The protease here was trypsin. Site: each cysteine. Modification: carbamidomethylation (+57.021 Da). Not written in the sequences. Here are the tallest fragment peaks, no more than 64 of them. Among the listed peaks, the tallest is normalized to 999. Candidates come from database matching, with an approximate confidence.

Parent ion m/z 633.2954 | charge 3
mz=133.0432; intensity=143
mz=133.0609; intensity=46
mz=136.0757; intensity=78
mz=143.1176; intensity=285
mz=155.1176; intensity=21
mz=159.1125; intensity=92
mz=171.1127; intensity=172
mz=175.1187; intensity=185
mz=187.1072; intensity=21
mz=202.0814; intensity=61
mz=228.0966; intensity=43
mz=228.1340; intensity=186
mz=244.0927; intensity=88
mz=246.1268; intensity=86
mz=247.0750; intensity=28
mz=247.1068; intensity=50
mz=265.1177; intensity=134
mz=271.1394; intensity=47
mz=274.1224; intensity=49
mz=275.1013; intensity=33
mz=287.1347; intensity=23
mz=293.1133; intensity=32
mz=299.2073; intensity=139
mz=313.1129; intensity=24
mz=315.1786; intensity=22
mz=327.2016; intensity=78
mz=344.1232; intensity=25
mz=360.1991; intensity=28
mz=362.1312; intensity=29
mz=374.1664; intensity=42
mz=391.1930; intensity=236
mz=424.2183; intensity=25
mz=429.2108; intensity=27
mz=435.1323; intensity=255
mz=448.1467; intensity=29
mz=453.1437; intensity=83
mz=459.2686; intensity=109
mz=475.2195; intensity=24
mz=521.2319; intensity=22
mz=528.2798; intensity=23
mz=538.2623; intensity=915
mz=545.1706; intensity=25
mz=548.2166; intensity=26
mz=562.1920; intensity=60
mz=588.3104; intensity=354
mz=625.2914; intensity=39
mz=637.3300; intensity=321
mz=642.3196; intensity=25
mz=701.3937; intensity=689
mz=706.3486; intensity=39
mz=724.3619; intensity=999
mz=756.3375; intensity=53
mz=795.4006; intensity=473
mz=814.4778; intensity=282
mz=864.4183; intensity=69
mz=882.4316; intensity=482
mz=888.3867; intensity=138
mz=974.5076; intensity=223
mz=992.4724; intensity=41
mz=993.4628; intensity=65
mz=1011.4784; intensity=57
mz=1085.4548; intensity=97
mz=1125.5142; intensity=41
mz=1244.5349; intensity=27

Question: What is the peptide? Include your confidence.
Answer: AVGVNSGGMDQSASVFSER
Confidence: 0.99
Could also be: none in contention

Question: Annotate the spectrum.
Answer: 724.3619 y6; 538.2623 y4; 882.4316 y8; 795.4006 y7; 637.3300 y5; 143.1176 a2; 391.1930 y3; 228.1340 b3; 175.1187 y1; 171.1127 b2; 299.2073 a4; 888.3867 b10; 159.1125 SV-CO internal; 244.0927 DQ internal; 327.2016 b4; 864.4183 y8-H2O; 993.4628 y9-NH3; 202.0814 NS internal; 756.3375 b9-NH3; 271.1394 GVN internal; 374.1664 y3-NH3; 992.4724 y9-H2O; 1125.5142 y10; 625.2914 b8-NH3; 706.3486 y6-H2O; 247.0750 MD internal; 642.3196 b8; 424.2183 b5-NH3; 528.2798 b6; 287.1347 y2-NH3; 521.2319 y4-NH3; 187.1072 SV internal

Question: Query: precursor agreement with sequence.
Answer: The deviation from the calculated m/z of 633.2951 is +0.4 ppm.